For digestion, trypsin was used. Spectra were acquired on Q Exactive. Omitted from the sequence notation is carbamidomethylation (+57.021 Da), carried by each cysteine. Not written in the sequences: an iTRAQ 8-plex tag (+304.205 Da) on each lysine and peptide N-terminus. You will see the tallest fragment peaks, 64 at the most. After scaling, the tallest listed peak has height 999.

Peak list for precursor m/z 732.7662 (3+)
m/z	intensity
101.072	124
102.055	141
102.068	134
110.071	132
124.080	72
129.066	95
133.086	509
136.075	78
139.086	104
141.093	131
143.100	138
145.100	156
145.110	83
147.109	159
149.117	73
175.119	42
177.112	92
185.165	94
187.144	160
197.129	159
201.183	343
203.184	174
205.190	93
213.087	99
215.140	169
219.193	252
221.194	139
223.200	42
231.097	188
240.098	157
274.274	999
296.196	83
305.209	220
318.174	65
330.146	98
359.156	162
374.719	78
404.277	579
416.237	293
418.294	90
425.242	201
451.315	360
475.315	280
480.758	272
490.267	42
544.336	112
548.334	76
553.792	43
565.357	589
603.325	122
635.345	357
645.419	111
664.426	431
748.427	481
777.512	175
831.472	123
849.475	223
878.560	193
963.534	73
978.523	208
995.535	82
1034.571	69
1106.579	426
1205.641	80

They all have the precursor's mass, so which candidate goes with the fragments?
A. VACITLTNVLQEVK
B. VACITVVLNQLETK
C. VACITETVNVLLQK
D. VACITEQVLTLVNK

It's D: VACITEQVLTLVNK.

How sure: 99%
Assignments: y2 at 565.36 | b1 at 404.28 | b4 at 748.43 | y3 at 664.43 | b7 at 1106.58 | y1 at 451.32 | b3 at 635.35 | b2 at 475.32 | b5 at 849.48 | whole tag at 305.21 | b6 at 978.52 | y5 at 878.56 | y4 at 777.51 | TEQ internal at 359.16 | imm. E at 102.06 | imm. Q at 101.07 | b5-H2O at 831.47 | b8 at 1205.64 | y2-NH3 at 548.33